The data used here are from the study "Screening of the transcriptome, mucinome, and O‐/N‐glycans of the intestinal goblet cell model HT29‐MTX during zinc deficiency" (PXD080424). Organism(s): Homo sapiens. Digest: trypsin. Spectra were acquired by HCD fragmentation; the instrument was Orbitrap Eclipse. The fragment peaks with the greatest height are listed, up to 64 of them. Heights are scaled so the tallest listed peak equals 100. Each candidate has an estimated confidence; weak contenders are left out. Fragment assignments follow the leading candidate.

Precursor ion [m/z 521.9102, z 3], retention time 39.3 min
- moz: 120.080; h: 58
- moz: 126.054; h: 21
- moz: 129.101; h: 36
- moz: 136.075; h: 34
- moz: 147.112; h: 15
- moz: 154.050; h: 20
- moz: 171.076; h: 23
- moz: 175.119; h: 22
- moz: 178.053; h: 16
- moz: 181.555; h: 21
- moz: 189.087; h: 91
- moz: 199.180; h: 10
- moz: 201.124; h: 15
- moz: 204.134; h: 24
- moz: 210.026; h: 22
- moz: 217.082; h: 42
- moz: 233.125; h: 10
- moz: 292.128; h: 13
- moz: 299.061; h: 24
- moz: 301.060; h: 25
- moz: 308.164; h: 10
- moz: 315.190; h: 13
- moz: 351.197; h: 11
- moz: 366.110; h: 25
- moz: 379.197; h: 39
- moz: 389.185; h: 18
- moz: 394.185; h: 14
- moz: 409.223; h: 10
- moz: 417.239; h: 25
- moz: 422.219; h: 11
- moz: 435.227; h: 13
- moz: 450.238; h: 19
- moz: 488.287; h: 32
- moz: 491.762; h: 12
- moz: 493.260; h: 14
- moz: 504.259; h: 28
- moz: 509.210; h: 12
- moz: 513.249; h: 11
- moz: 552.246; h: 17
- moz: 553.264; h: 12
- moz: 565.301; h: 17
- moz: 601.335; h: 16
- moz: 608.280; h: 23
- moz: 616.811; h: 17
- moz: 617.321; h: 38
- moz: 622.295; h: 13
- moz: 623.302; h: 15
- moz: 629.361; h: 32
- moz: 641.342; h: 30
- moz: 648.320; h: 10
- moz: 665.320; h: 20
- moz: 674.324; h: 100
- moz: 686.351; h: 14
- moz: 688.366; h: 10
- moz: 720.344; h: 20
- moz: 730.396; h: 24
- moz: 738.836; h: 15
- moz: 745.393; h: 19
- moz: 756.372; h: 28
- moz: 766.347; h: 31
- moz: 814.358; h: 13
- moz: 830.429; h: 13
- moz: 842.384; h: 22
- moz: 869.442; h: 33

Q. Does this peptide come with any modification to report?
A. No modifications to list.

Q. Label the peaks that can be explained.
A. [(147.112, "y1"), (204.134, "y2"), (641.342, "y6"), (756.372, "y7"), (869.442, "y8"), (435.227, "y8^2+"), (491.762, "y9^2+"), (565.301, "y10^2+"), (616.811, "y11^2+"), (674.324, "y12^2+"), (738.836, "y13^2+"), (217.082, "b2"), (129.101, "y1-H2O"), (665.320, "y12-H2O^2+"), (189.087, "a2"), (366.110, "int(DCF)"), (120.080, "F immonium")]

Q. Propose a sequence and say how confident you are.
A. SEDCFILDHGKDGK (99%)

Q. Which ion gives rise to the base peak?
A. m/z 674.324 is assigned as y12^2+, that is, the last 12 residues (DCFILDHGKDGK), charge 2+.